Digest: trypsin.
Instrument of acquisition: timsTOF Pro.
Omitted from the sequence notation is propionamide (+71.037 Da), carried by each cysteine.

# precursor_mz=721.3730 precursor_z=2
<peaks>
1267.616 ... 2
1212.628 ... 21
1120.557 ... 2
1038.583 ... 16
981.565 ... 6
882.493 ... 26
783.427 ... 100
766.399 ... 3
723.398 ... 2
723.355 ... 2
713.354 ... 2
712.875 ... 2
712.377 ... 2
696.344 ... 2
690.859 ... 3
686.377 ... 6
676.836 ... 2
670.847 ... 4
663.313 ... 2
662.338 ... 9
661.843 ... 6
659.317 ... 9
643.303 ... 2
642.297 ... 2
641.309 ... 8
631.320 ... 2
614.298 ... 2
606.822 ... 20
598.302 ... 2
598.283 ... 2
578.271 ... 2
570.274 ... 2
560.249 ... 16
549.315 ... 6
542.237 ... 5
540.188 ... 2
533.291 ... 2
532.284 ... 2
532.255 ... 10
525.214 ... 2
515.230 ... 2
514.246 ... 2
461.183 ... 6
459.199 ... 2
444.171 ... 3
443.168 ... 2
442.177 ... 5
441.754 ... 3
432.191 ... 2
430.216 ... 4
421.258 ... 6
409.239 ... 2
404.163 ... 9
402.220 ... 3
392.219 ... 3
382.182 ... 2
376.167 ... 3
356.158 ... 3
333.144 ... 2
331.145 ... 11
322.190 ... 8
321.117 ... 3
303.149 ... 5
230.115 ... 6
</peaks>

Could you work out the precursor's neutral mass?
With 1.00728 as the proton mass, (m/z − 1.00728) × 2 = 1440.731 Da.

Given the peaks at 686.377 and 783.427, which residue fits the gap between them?
Peak-to-peak difference 97.050; matches proline (P), residue mass 97.053.

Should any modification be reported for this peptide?
Nope.

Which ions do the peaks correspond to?
230.115 b2 | 322.190 y2 | 331.145 internal CGV | 376.167 a3 | 392.219 y6 2+ | 404.163 b3 | 421.258 y3 | 430.216 internal CGVV | 441.754 y7 2+ | 443.168 b4-H2O | 459.199 internal QCGV | 461.183 b4 | 532.255 a5 | 532.284 y4-NH3 | 542.237 b5-H2O | 549.315 y4 | 560.249 b5 | 598.302 y10-NH3 2+ | 606.822 y10 2+ | 631.320 a6 | 641.309 b6-H2O | 642.297 b6-NH3 | 659.317 b6 | 662.338 y11-NH3 2+ | 670.847 y11 2+ | 686.377 y5 | 712.377 p-H2O 2+ | 712.875 p-H2O 2+ M+1 | 766.399 y6-NH3 | 783.427 y6 | 882.493 y7 | 981.565 y8 | 1038.583 y9 | 1120.557 b10 | 1212.628 y10 | 1267.616 b11

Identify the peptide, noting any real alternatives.
TQCGVVPHQVFR
How sure: 0.99

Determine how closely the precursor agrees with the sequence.
Theory gives m/z 721.3721; the error is then +1.3 ppm.